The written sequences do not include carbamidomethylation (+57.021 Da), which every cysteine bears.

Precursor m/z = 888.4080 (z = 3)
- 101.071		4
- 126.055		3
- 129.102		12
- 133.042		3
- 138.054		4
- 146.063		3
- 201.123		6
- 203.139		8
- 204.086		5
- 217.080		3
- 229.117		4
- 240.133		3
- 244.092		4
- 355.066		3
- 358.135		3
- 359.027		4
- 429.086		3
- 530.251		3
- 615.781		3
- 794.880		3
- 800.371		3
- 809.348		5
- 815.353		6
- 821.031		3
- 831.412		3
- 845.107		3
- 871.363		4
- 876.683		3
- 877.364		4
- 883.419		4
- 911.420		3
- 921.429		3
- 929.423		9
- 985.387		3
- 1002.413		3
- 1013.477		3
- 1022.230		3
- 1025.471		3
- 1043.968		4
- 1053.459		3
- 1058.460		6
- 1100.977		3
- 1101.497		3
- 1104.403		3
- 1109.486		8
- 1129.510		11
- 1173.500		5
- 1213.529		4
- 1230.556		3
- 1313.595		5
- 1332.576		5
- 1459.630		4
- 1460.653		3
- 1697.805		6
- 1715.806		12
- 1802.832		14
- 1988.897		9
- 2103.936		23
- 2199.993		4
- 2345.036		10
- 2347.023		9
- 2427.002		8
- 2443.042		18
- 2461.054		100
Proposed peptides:
1) ESLQERADEATTQKQSGEDNQDLA	90%
Mass error: +2.5 ppm; Share of listed intensity explained: 68%; Backbone bonds with an ion: 14 of 23; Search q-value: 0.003; Protein: Defensin alpha 5 (DEFA5, Q01523); Location: 20-43; Species: Homo sapiens; Observed mass: 2662.202 Da; Order taken from the database: E1-S2, L3-D8, K14-Q15, G17-E18, L23-A24
Assignments:
2461.054  b22
2103.936  b19
2443.042  b22-H2O
1802.832  b16
1715.806  b15
1129.510  b10
1988.897  b18
929.423  b8
203.139  y2
1109.486  b20++
1697.805  b15-H2O
1058.460  b9
201.123  int SL
1313.595  b12-H2O
1173.500  b21++
1332.576  y12
1459.630  b13
101.071  imm. Q
244.092  int QD
1213.529  b11-NH3
2199.993  b20-H2O
229.117  int DL
1043.968  b19-NH3++
1100.977  b20-NH3++
1230.556  b11
911.420  b8-H2O
217.080  b2
615.781  b11++
358.135  int DNQ
921.429  b17-H2O++

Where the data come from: The sample under study is from Homo sapiens. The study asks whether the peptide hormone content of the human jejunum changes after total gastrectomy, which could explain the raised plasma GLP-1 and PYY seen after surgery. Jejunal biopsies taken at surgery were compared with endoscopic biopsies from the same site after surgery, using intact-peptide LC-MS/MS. Sample conditions: material: jejunum biopsy tissue; extract: peptides, guanidine HCl homogenate, acetonitrile precipitation, HLB solid phase extraction, reduced and alkylated. There was no protease digestion in this experiment. Which instrument? Q Exactive.